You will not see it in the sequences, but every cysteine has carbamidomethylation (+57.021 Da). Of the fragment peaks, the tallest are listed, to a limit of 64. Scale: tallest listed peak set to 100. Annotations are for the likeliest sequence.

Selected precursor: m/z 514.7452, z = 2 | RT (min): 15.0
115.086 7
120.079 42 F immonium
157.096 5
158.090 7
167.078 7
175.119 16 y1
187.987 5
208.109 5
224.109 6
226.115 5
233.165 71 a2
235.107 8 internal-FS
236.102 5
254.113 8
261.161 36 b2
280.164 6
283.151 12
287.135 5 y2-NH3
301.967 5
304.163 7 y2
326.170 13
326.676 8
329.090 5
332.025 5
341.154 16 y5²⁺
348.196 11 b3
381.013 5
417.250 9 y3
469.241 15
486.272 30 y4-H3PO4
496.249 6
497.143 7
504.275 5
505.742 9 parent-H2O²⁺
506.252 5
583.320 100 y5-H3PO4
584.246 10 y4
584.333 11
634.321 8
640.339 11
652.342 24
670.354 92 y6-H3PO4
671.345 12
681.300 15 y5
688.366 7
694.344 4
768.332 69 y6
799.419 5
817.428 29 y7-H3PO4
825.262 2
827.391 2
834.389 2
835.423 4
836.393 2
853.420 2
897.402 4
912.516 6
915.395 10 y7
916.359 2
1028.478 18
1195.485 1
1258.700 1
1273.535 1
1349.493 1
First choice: LFSPS(+79.97)LER
Estimated probability: 99%
PTMs: phosphorylation on S5
Formula: C43H70N11O16P
Calculated monoisotopic mass: 1027.4740 Da
Matched intensity: 67%
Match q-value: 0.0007
Observed mass: 1027.476 Da

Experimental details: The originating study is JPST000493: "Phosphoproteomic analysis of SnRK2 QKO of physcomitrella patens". The study looks for phosphoproteins that act downstream of SnRK2 protein kinases in abscisic acid (ABA) signalling in the moss Physcomitrella patens. Phosphoproteomes of a SnRK2 quadruple knockout mutant were measured by label-free LC-MS/MS, presumably alongside wild type. Recorded for this sample: organism: Physcomitrella patens. Protease for the digest: trypsin. Acquisition was done on TripleTOF 5600.